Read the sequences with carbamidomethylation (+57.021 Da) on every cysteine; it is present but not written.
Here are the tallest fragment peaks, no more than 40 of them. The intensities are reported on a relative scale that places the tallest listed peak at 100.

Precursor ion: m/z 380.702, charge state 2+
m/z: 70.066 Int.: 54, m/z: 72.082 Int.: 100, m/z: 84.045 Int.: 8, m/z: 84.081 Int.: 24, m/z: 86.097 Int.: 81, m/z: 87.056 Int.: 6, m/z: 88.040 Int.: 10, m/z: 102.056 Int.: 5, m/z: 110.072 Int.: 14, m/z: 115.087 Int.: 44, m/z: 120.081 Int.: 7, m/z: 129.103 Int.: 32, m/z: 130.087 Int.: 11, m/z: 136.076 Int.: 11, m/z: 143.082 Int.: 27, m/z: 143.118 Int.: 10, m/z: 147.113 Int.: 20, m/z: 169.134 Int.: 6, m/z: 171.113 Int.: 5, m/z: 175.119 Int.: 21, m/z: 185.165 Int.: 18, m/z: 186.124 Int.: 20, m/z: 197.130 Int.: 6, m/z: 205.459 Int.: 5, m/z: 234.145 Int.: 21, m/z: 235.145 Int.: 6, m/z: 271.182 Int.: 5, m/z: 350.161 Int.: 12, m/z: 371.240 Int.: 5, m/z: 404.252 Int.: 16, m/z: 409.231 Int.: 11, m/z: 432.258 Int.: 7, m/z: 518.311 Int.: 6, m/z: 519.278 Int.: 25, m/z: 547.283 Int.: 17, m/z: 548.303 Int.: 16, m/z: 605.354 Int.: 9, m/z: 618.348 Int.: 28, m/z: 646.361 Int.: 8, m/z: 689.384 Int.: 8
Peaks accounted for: 175.119 is y1 +R | 432.258 is y4 +LSG | 547.283 is y5 +D | 646.361 is y6 +V | 87.056 is a1 | 186.124 is a2 | 72.082 is V immonium | 86.097 is L/I immonium | 88.040 is D immonium
Best match: NVDLSGR [good]
Mods: none; Calculated monoisotopic mass: 759.3875 Da; Cleavages seen: 4 of 6; From protein: Nibrin (NBN, O60934); Location: 209-215; Taxon: Homo sapiens; Neutral mass: 759.389 Da; Stretches of unproven order: L4-G6

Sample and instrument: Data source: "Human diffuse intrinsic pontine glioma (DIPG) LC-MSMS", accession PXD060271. Sample from Homo sapiens. Sample details: material: cells; extract: anti-Flag immunoprecipitation. Enzymatic digestion was performed using trypsin. For these measurements the instrument was Q Exactive HF and fragmentation was done by HCD.